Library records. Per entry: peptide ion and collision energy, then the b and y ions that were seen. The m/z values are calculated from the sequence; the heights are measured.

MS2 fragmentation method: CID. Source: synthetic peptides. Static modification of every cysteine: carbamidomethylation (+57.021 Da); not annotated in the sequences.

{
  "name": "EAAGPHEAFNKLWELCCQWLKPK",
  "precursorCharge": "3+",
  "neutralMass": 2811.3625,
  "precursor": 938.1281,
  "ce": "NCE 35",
  "peaks": [[910.41, 100, "b9"], [1221.06, 27, "b20++"], [1285.11, 26, "b21++"], [1119.54, 17, "y8"], [1061.04, 17, "y16++"], [1125.56, 16, "y17++"], [774.38, 14, "y11++"], [1232.63, 14, "y9"], [1164.52, 11, "b19++"], [830.92, 10, "y12++"], [1025.52, 9, "y15++"], [790.88, 8, "b14++"], [1361.67, 8, "y10"], [1242.62, 8, "y19++"], [1071.48, 7, "b18++"], [959.51, 7, "y7"], [927.44, 7, "b16++"], [1547.75, 6, "y11"], [1024.45, 6, "b10"], [372.26, 5, "y3"], [1271.13, 5, "y20++"], [692.30, 5, "b7"], [671.42, 5, "y5"], [799.48, 5, "y6"], [633.32, 5, "b12++"], [1152.54, 5, "b11"], [1007.45, 4, "b17++"], [763.34, 4, "b8"], [726.36, 4, "b13++"], [485.34, 3, "y4"], [681.34, 3, "y10++"], [616.82, 3, "y9++"], [1194.09, 3, "y18++"], [563.26, 3, "b6"], [1451.71, 2, "b13"], [1660.83, 2, "y12"], [1693.83, 2, "b15"], [1265.63, 1, "b12"], [1333.64, 1, "b22++"], [576.78, 1, "b11++"], [1580.75, 1, "b14"], [560.28, 1, "y8++"], [1853.86, 1, "b16"], [480.26, 1, "y7++"], [336.22, 1, "y5++"], [512.73, 1, "b10++"], [382.17, 1, "b8++"], [400.24, 1, "y6++"], [426.20, 1, "b5"], [272.12, 1, "b3"], [282.13, 1, "b6++"], [1788.93, 1, "y13"]]
}

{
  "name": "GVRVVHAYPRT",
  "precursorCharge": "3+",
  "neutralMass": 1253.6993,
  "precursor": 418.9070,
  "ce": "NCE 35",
  "peaks": [[324.70, 100, "b6++"], [607.32, 63, "y5"], [373.22, 51, "y3"], [360.22, 35, "b7++"], [536.28, 30, "y4"], [511.34, 17, "b5"], [441.75, 16, "b8++"], [648.39, 7, "b6"], [549.81, 3, "y9++"], [719.43, 2, "b7"], [744.38, 2, "y6"], [412.27, 1, "b4"], [313.20, 1, "b3"], [490.28, 1, "b9++"], [304.16, 1, "y5++"], [276.17, 1, "y2"], [256.17, 1, "b5++"], [187.11, 1, "y3++"], [882.49, 1, "b8"], [268.64, 1, "y4++"], [157.10, 1, "b2"], [157.10, 1, "b3++"], [568.33, 1, "b10++"], [120.07, 1, "y1"], [599.35, 1, "y10++"], [979.55, 1, "b9"], [422.23, 1, "y7++"], [942.52, 1, "y8"]]
}

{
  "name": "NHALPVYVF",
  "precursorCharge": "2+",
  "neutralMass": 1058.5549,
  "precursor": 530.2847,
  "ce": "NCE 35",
  "peaks": [[447.75, 100, "b8++"], [795.41, 22, "b7"], [398.21, 15, "b7++"], [894.48, 11, "b8"], [436.23, 5, "b4"], [624.34, 5, "y5"], [265.15, 5, "y2"], [632.35, 4, "b6"], [166.09, 3, "y1"], [428.22, 2, "y3"], [323.15, 1, "b3"], [737.42, 1, "y6"], [252.11, 1, "b2"], [473.26, 1, "y8++"], [808.46, 1, "y7"], [267.15, 1, "b5++"], [316.68, 1, "b6++"], [945.52, 1, "y8"]]
}

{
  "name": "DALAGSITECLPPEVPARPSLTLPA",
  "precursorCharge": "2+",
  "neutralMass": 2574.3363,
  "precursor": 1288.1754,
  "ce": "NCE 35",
  "peaks": [[1444.82, 100, "y14"], [1195.13, 86, "b23++"], [1195.14, 86, "y23++"], [1022.60, 74, "y10"], [1553.75, 34, "b15"], [1131.54, 23, "b11"], [1121.67, 11, "y11"], [1138.58, 11, "b22++"], [1138.60, 11, "y22++"], [1557.90, 6, "y15"], [854.51, 6, "y8"], [1347.76, 6, "y13"], [1877.94, 5, "b18"], [1018.45, 5, "b10"], [1243.65, 5, "b24++"], [1454.68, 4, "b14"], [1717.93, 4, "y16"], [1948.02, 4, "y18"], [1721.84, 3, "b17"], [1088.06, 3, "b21++"], [1228.59, 3, "b12"], [1230.66, 2, "y24++"], [1250.71, 2, "y12"], [1103.08, 2, "y21++"], [1846.97, 2, "y17"], [858.42, 2, "b9"], [698.41, 2, "y7"], [729.38, 1, "b8"], [1074.57, 1, "y20++"], [925.55, 1, "y9"], [939.47, 1, "b18++"], [628.33, 1, "b7"], [1031.52, 1, "b20++"], [1031.06, 1, "y19++"], [859.47, 1, "y16++"], [722.91, 1, "y14++"], [974.51, 1, "y18++"], [779.45, 1, "y15++"], [1650.80, 1, "b16"], [515.25, 1, "b6"], [514.32, 1, "y5"], [601.36, 1, "y6"], [1325.64, 1, "b13"], [428.21, 1, "b5"], [674.39, 1, "y13++"], [401.24, 1, "y4"], [371.19, 1, "b4"], [1975.00, 1, "b19"]]
}

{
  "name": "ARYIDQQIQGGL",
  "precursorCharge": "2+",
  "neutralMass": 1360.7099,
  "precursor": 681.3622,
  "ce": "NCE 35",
  "peaks": [[988.52, 100, "b8"], [615.35, 78, "y6"], [615.81, 78, "b11++"], [1116.58, 59, "b9"], [558.79, 52, "b9++"], [587.30, 42, "b10++"], [875.44, 42, "b7"], [374.19, 41, "b6++"], [374.20, 41, "y4"], [504.29, 34, "b4"], [747.38, 28, "b6"], [619.32, 24, "b5"], [487.29, 24, "y5"], [858.43, 20, "y8"], [494.76, 18, "b8++"], [246.14, 14, "y3"], [743.40, 13, "y7"], [1134.58, 11, "y10"], [438.22, 5, "b7++"], [971.52, 5, "y9"], [228.15, 5, "b2"], [391.21, 3, "b3"], [1173.60, 3, "b10"], [1230.62, 1, "b11"]]
}

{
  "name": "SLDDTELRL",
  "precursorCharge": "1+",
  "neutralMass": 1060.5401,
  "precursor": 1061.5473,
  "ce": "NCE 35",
  "peaks": [[746.40, 100, "y6"], [631.38, 90, "y5"], [930.45, 36, "b8"], [401.29, 30, "y3"], [861.43, 17, "y7"], [774.35, 4, "b7"], [661.27, 3, "b6"], [431.18, 3, "b4"], [530.33, 2, "y4"], [974.52, 2, "y8"], [532.22, 1, "b5"]]
}

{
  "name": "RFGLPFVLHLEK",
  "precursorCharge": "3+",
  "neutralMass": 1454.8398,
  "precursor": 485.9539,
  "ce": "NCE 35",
  "peaks": [[474.28, 100, "b4"], [639.38, 97, "y5"], [655.37, 97, "b11++"], [718.40, 88, "b6"], [526.30, 59, "y4"], [738.45, 54, "y6"], [817.47, 34, "b7"], [534.31, 33, "b9++"], [590.85, 27, "b10++"], [286.17, 26, "b5++"], [409.24, 26, "b7++"], [369.73, 23, "y6++"], [320.19, 21, "y5++"], [389.24, 17, "y3"], [885.52, 17, "y7"], [263.65, 13, "y4++"], [930.56, 11, "b8"], [491.79, 10, "y8++"], [361.20, 6, "b3"], [276.16, 5, "y2"], [359.71, 5, "b6++"], [147.11, 5, "y1"], [465.78, 4, "b8++"], [576.84, 3, "y10++"], [982.57, 3, "y8"], [650.38, 3, "y11++"], [571.34, 2, "b5"], [443.26, 2, "y7++"], [1067.61, 1, "b9"], [237.64, 1, "b4++"], [304.18, 1, "b2"], [181.10, 1, "b3++"], [195.12, 1, "y3++"]]
}

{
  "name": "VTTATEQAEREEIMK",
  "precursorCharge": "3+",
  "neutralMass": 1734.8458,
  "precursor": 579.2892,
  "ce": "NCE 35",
  "peaks": [[567.28, 100, "y9++"], [768.37, 29, "y13++"], [682.33, 6, "y11++"], [818.90, 6, "y14++"], [717.85, 6, "y12++"], [201.12, 3, "b2"], [603.30, 2, "b6"], [631.81, 2, "y10++"], [544.27, 1, "b10++"], [503.26, 1, "y8++"], [673.32, 1, "b12++"], [729.86, 1, "b13++"], [403.22, 1, "y6++"], [467.74, 1, "y7++"], [373.21, 1, "b4"], [731.36, 1, "b7"], [805.42, 1, "y6"], [520.28, 1, "y4"], [474.26, 1, "b5"], [802.39, 1, "b8"], [795.38, 1, "b14++"], [302.17, 1, "b3"], [391.24, 1, "y3"], [931.44, 1, "b9"], [278.15, 1, "y2"], [649.32, 1, "y5"], [325.16, 1, "y5++"], [934.47, 1, "y7"], [196.12, 1, "y3++"], [1087.54, 1, "b10"], [1133.56, 1, "y9"], [1363.65, 1, "y11"], [1216.58, 1, "b11"]]
}

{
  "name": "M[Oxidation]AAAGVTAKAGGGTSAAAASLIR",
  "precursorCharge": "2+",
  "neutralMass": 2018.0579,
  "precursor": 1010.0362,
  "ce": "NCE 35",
  "peaks": [[1202.65, 100, "y14"], [1131.61, 89, "y13"], [1330.74, 43, "y15"], [1502.83, 37, "y17"], [1401.78, 24, "y16"], [888.46, 20, "b10"], [1074.59, 20, "y12"], [865.48, 19, "y20++"], [901.00, 18, "y21++"], [945.48, 16, "b11"], [960.55, 15, "y10"], [751.92, 13, "y17++"], [701.39, 12, "y16++"], [701.43, 12, "y7"], [1017.57, 12, "y11"], [859.50, 11, "y9"], [630.39, 10, "y6"], [829.96, 9, "y19++"], [936.52, 8, "y22++"], [488.32, 8, "y4"], [559.36, 8, "y5"], [772.47, 6, "y8"], [517.24, 6, "b6"], [1658.92, 5, "y19"], [689.33, 5, "b8"], [817.42, 5, "b9"], [1844.95, 4, "b22"], [401.29, 4, "y3"], [801.45, 4, "y18++"], [1601.90, 4, "y18"], [618.29, 4, "b7"], [1531.75, 3, "b19"], [509.29, 3, "y11++"], [1729.96, 3, "y20"], [1160.57, 3, "b14"], [1389.68, 3, "b17"], [1460.72, 3, "b18"], [665.88, 3, "y15++"], [418.18, 2, "b5"], [1318.64, 2, "b16"], [361.15, 2, "b4"], [1059.53, 2, "b13"], [766.38, 2, "b19++"], [866.44, 2, "b21++"], [1247.60, 2, "b15"], [1618.79, 1, "b20"], [530.27, 1, "b13++"], [290.12, 1, "b3"], [1731.87, 1, "b21"], [624.31, 1, "b15++"], [809.90, 1, "b20++"], [288.20, 1, "y2"], [1002.50, 1, "b12"], [1800.99, 1, "y21"], [473.24, 1, "b11++"], [695.34, 1, "b17++"], [566.31, 1, "y13++"]]
}

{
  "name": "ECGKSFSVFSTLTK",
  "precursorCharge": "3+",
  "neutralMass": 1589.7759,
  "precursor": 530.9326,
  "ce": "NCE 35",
  "peaks": [[696.39, 100, "y6"], [549.32, 47, "y5"], [348.70, 34, "y6++"], [651.36, 13, "y12++"], [462.29, 12, "y4"], [398.67, 11, "b7++"], [795.46, 9, "y7"], [796.33, 5, "b7"], [882.49, 4, "y8"], [361.24, 3, "y3"], [441.75, 3, "y8++"], [248.16, 3, "y2"], [521.74, 3, "b9++"], [895.40, 2, "b8"], [622.85, 2, "y11++"], [731.37, 1, "y13++"], [515.28, 1, "y9++"], [290.08, 1, "b2"], [709.30, 1, "b6"], [722.84, 1, "b13++"], [275.17, 1, "y5++"], [558.80, 1, "y10++"], [565.25, 1, "b10++"], [475.20, 1, "b4"], [181.13, 1, "y3++"], [238.10, 1, "b4++"], [672.32, 1, "b12++"], [562.23, 1, "b5"], [355.15, 1, "b6++"], [615.78, 1, "b11++"], [1116.59, 1, "y10"], [231.65, 1, "y4++"], [281.62, 1, "b5++"], [1029.56, 1, "y9"], [448.20, 1, "b8++"], [1042.47, 1, "b9"], [1129.50, 1, "b10"], [1230.55, 1, "b11"]]
}

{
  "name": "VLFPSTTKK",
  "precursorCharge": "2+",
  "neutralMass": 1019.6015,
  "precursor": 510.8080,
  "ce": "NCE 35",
  "peaks": [[661.39, 100, "y6"], [404.73, 99, "y7++"], [808.46, 66, "y7"], [213.16, 32, "b2"], [461.27, 13, "y8++"], [360.23, 11, "b3"], [564.34, 6, "y5"], [331.20, 5, "y6++"], [921.54, 2, "y8"], [477.30, 2, "y4"], [874.50, 1, "b8"], [376.26, 1, "y3"], [746.41, 1, "b7"], [457.28, 1, "b4"], [437.76, 1, "b8++"], [645.36, 1, "b6"], [147.11, 1, "y1"], [275.21, 1, "y2"], [282.67, 1, "y5++"], [544.31, 1, "b5"], [239.16, 1, "y4++"]]
}